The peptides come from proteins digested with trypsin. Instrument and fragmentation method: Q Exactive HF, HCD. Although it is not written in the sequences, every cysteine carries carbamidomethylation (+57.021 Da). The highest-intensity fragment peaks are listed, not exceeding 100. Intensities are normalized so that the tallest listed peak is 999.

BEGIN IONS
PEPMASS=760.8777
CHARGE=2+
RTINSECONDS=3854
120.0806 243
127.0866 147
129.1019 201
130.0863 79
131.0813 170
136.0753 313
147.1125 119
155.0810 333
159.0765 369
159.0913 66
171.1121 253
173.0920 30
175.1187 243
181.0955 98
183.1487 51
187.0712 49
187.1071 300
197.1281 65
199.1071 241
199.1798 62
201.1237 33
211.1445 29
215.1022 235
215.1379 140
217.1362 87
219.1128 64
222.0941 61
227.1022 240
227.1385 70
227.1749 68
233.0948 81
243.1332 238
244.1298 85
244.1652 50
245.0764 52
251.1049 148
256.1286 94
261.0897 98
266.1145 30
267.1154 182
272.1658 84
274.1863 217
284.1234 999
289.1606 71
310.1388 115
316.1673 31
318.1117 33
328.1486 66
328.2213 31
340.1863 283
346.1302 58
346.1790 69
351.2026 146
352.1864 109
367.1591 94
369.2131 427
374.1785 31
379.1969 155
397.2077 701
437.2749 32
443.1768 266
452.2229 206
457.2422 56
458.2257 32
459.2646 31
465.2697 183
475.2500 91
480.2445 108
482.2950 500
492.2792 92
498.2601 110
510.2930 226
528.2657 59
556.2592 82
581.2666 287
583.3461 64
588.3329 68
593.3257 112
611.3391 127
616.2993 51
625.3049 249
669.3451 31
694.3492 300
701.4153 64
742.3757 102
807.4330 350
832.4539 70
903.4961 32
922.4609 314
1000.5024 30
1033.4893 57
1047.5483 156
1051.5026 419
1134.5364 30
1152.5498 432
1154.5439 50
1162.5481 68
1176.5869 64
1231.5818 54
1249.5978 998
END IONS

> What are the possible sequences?
SALPTEDLLEYNR
Probability correct: 99%
Alternatives: none found

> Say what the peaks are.
131.0813 a2 | 136.0753 immonium Y | 159.0765 b2 | 175.1187 y1 | 244.1652 a3 | 289.1606 y2 | 310.1388 int(PTE-18) | 328.1486 int(PTE) | 351.2026 b4-18 | 369.2131 b4 | 443.1768 int(PTED) | 452.2229 y3 | 556.2592 int(PTEDL) | 581.2666 y4 | 616.2993 y10-18(2+) | 625.3049 y10(2+) | 669.3451 int(PTEDLL) | 694.3492 y5 | 807.4330 y6 | 922.4609 y7 | 1033.4893 y8-18 | 1051.5026 y8 | 1134.5364 y9-18 | 1152.5498 y9 | 1231.5818 y10-18 | 1249.5978 y10

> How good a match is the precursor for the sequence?
The m/z calculates to 760.8832, so the error is -7.2 ppm.

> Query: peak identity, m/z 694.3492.
Ion y5 is the peak at m/z 694.3492: the last 5 residues (LEYNR), charge 1+.